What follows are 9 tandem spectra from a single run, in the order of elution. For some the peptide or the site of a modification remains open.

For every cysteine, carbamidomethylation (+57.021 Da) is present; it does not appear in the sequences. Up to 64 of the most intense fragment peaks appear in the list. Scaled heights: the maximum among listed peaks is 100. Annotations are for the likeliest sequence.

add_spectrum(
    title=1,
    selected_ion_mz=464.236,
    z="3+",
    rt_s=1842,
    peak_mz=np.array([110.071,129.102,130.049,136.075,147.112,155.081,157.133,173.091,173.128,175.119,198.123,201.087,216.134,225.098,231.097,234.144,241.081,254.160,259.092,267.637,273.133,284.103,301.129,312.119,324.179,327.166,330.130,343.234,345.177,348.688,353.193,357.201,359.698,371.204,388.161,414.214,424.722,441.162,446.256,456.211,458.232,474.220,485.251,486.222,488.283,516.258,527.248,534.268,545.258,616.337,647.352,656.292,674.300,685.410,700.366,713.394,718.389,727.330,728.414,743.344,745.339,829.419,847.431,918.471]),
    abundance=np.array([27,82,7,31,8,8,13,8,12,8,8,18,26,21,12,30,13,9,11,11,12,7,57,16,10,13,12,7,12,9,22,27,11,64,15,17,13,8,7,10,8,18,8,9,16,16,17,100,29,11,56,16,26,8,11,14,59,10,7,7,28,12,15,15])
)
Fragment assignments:
147.112 → y1
343.234 → y3
254.160 → b2
656.292 → b5
129.102 → y1-H2O
458.232 → prec-H2O+++
136.075 → Y immonium
Candidate: RPNQCYAGTPVK (highly likely, 90%)
Monoisotopic mass: 1389.6823 Da
Bonds covered: 4 of 11
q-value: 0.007
Order not fixed by the main ion series: R1-P2, N3-C5, Y6-T9, P10-V11

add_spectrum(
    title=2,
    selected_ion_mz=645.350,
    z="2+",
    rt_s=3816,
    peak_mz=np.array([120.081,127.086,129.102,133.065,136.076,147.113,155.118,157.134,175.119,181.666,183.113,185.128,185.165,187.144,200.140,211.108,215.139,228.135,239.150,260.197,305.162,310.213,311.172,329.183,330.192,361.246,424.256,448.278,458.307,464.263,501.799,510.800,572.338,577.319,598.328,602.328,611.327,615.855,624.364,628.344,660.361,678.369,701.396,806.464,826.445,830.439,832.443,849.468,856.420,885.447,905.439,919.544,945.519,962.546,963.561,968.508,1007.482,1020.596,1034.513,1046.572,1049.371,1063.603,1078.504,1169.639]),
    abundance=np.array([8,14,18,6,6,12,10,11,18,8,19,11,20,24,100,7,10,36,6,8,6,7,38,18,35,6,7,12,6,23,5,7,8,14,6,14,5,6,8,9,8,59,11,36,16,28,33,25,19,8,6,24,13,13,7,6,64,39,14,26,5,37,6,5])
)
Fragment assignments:
175.119 → y1
464.263 → y4
678.369 → y6
1034.513 → y9
826.445 → b7
968.508 → b9
305.162 → y2-NH3
239.150 → b2-NH3
120.081 → F immonium
Candidate: VRNEIVDAAFR (highly likely, 90%)
Monoisotopic mass: 1288.6888 Da
Bonds covered: 5 of 10
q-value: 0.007
Order not fixed by the main ion series: V1-R2, N3-I5, V6-D7

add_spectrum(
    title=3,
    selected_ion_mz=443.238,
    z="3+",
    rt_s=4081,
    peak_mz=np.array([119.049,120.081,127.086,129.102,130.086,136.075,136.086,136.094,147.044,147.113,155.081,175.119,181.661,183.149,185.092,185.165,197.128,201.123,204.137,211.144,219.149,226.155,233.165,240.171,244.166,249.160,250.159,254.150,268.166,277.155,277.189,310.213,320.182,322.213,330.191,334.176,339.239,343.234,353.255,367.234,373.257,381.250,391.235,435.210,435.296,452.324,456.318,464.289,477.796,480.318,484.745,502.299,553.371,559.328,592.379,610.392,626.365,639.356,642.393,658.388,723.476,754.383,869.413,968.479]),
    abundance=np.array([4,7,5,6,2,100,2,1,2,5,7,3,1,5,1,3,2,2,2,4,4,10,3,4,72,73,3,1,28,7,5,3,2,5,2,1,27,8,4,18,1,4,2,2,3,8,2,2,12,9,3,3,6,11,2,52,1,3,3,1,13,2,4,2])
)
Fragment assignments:
175.119 → y1
373.257 → y3
502.299 → y4
639.356 → y5
320.182 → y5++
754.383 → y6
869.413 → y7
435.210 → y7++
968.479 → y8
484.745 → y8++
219.149 → a2
120.081 → F immonium
Candidate: VFLVDDHEVVR (highly likely, 90%)
Monoisotopic mass: 1326.6932 Da
Bonds covered: 7 of 10
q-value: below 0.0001
Order not fixed by the main ion series: V1-L3
Likely also present: YLGPLVPK, 2+, precursor 443.77. Ions: y1 147.113, y2 244.166, b2 277.155, b3 334.176, y3 343.234, y4 456.318, y5 553.371, y6 610.392, y7 723.476

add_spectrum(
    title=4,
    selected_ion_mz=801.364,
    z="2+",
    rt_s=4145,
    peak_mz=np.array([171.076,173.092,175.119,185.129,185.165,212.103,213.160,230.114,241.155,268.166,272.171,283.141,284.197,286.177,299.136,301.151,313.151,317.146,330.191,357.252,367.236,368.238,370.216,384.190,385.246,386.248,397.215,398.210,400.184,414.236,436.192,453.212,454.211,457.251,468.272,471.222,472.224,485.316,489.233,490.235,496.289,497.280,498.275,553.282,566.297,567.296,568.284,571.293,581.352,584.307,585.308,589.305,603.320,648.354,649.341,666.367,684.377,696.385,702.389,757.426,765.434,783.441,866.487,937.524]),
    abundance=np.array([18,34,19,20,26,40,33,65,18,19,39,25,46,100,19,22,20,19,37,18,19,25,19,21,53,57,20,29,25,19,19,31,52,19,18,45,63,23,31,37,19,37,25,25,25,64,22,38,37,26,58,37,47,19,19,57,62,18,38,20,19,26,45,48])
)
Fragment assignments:
175.119 → y1
468.272 → y4
581.352 → y5
696.385 → y6
866.487 → y8
937.524 → y9
171.076 → b2-H2O
Candidate: TSDDDMAGLDLGHVR (highly likely, 90%)
Monoisotopic mass: 1600.7151 Da
Bonds covered: 6 of 14
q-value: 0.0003
Order not fixed by the main ion series: T1-M6, G8-L9, G12-V14

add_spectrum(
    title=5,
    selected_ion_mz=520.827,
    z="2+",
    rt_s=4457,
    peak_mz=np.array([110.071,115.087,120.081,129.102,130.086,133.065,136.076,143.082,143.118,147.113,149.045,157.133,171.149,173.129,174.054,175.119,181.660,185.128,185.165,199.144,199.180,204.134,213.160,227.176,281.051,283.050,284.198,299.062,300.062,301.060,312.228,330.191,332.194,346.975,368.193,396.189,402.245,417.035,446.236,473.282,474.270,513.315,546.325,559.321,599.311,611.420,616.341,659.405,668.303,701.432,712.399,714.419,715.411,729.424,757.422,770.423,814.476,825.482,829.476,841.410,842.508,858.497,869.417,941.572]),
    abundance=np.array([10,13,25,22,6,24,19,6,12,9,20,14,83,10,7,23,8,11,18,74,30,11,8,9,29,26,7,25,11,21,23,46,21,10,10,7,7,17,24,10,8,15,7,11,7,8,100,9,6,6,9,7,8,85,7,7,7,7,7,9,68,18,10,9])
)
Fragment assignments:
147.113 → y1
204.134 → y2
332.194 → y4
446.236 → y5
559.321 → y6
616.341 → y7
729.424 → y8
842.508 → y9
941.572 → y10
199.144 → b2
312.228 → b3
129.102 → y1-H2O
130.086 → y1-NH3
599.311 → y7-NH3
712.399 → y8-NH3
825.482 → y9-NH3
171.149 → a2
185.165 → int VI-CO
199.180 → int IL-CO
213.160 → int VI
227.176 → int IL
284.198 → int ILG
Candidate: VVILGLNGAGK (almost certain, 99%)
Monoisotopic mass: 1039.6390 Da
Bonds covered: 9 of 10
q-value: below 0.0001
Order not fixed by the main ion series: G8-A9

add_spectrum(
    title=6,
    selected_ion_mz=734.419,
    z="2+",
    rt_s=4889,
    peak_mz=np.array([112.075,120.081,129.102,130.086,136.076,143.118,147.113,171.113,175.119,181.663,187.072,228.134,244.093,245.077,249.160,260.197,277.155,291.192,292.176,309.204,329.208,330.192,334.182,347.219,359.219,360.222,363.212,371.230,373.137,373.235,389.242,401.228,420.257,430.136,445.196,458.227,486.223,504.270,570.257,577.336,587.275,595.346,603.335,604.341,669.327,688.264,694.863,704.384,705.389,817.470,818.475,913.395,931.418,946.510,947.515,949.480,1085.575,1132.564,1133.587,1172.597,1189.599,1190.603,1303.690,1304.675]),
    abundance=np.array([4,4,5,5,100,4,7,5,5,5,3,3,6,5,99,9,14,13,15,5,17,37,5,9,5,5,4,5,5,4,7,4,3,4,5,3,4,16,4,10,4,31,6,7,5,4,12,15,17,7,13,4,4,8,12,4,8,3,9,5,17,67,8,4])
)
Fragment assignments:
175.119 → y1
1085.575 → y11
171.113 → b2
363.212 → y7-H2O++
143.118 → a2
Candidate: AVVIGNGNVALDVAR (about even, 60%)
Likely also present: YLGGEELTVDEIK, 2+, precursor 733.38. Ions: y1 147.113, y2 260.197, b2 277.155, y3 389.242, y4 504.270, y5 603.335, y6 704.384, y7 817.470, y8 946.510, y11 1189.599

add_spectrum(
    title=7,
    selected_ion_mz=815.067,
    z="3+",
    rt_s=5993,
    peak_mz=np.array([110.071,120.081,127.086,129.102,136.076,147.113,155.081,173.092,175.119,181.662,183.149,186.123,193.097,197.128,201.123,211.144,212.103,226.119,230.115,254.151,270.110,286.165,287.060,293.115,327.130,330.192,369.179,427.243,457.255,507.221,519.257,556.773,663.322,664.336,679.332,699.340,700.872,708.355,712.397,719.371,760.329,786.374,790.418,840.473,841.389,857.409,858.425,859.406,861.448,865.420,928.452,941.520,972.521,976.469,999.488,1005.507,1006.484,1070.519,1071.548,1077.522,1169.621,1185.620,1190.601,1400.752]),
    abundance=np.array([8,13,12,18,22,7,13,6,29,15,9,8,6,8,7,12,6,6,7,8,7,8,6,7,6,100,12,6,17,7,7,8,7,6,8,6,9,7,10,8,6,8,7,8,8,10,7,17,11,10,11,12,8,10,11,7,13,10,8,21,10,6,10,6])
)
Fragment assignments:
175.119 → y1
699.340 → y6
786.374 → y7
857.409 → y8
928.452 → y9
999.488 → y10
1070.519 → y11
760.329 → b7
859.406 → b8
841.389 → b8-H2O
556.773 → b11-H2O++
212.103 → int TGA-H2O
230.115 → int TGA
110.071 → H immonium
120.081 → F immonium
Candidate: HGFTSTEVLTGATAAAAASCGLGHR (highly likely, 90%)
Monoisotopic mass: 2442.1710 Da
Bonds covered: 9 of 24
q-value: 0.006
Order not fixed by the main ion series: H1-E7, L9-A14, C20-H24

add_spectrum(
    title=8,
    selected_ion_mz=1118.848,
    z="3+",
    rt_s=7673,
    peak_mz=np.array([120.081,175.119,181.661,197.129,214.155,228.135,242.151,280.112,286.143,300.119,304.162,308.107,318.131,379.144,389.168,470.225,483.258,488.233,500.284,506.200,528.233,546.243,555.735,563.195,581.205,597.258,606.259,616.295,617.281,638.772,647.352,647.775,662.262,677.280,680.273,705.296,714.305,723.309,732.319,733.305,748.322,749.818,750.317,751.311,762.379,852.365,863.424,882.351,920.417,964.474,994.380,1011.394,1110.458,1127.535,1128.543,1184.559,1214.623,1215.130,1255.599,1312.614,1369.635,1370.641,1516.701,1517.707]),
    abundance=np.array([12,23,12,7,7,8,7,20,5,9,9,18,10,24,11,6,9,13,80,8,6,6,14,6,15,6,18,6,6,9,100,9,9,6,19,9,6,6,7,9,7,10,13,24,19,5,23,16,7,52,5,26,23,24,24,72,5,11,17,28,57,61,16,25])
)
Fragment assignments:
175.119 → y1
304.162 → y2
500.284 → y4
647.352 → y5
762.379 → y6
863.424 → y7
964.474 → y8
1127.535 → y9
1184.559 → y10
1255.599 → y11
1312.614 → y12
1369.635 → y13
1516.701 → y14
308.107 → b2
379.144 → b3
581.205 → b5
680.273 → b6
751.311 → b7
882.351 → b8
1011.394 → b9
1110.458 → b10
483.258 → y4-NH3
563.195 → b5-H2O
662.262 → b6-H2O
733.305 → b7-H2O
280.112 → a2
197.129 → int PV
214.155 → int QL-CO
228.135 → int VQ
242.151 → int QL
286.143 → int DVA
300.119 → int TTD-H2O
318.131 → int TTD
389.168 → int TTDA
120.081 → F immonium
1128.543 → y9 13C
1370.641 → y13 13C
1517.707 → y14 13C
Candidate: CFASDVAMEVTTDAVQLFGGAGYTTDFPVER (almost certain, 99%)
Monoisotopic mass: 3353.5220 Da
Bonds covered: 21 of 30
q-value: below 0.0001
Order not fixed by the main ion series: C1-F2, S4-D5, T11-L17, P28-V29

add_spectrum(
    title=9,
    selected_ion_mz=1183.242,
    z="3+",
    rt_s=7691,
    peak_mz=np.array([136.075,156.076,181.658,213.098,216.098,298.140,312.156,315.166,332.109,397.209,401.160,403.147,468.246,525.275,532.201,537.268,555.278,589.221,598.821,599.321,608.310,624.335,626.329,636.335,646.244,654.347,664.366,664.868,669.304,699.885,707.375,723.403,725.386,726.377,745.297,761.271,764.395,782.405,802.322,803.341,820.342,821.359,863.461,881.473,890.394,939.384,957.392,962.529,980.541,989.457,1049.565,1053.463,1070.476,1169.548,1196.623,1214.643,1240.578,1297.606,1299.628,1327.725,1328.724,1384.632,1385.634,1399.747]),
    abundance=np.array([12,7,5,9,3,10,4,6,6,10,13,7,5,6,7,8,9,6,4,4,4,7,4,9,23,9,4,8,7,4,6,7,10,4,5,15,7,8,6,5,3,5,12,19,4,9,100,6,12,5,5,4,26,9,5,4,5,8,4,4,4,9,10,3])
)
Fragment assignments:
156.076 → y1
213.098 → y2
401.160 → y4
532.201 → y5
589.221 → y6
646.244 → y7
761.271 → y8
957.392 → y10
1070.476 → y11
1169.548 → y12
1240.578 → y13
1297.606 → y14
1384.632 → y15
555.278 → b6
654.347 → b7
725.386 → b8
782.405 → b9
881.473 → b10
980.541 → b11
1214.643 → b13
1327.725 → b14
939.384 → y10-H2O
537.268 → b6-H2O
636.335 → b7-H2O
707.375 → b8-H2O
764.395 → b9-H2O
863.461 → b10-H2O
962.529 → b11-H2O
1049.565 → b12-H2O
1196.623 → b13-H2O
216.098 → int SGA
298.140 → int PAE
312.156 → int PVD
315.166 → int SGAV
332.109 → int SED
397.209 → int PAEV
403.147 → int ASED
468.246 → int PAEVA
136.075 → Y immonium
1328.724 → b14 13C
1385.634 → y15 13C
Candidate: VGTPAEVAGVVSFLASEDASYISGAVIPVDGGMGMGH (almost certain, 99%)
Monoisotopic mass: 3546.7011 Da
Bonds covered: 21 of 36
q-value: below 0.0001
Order not fixed by the main ion series: V1-E6, S12-F13, A15-I22, P28-V29, G34-M35

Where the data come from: This one is from Mycobacterium tuberculosis H37Rv. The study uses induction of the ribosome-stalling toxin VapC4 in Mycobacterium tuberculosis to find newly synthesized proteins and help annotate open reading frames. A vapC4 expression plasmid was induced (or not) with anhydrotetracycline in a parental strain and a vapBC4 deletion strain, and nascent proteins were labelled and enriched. The proteins underwent trypsin digestion. Recorded on Orbitrap Eclipse.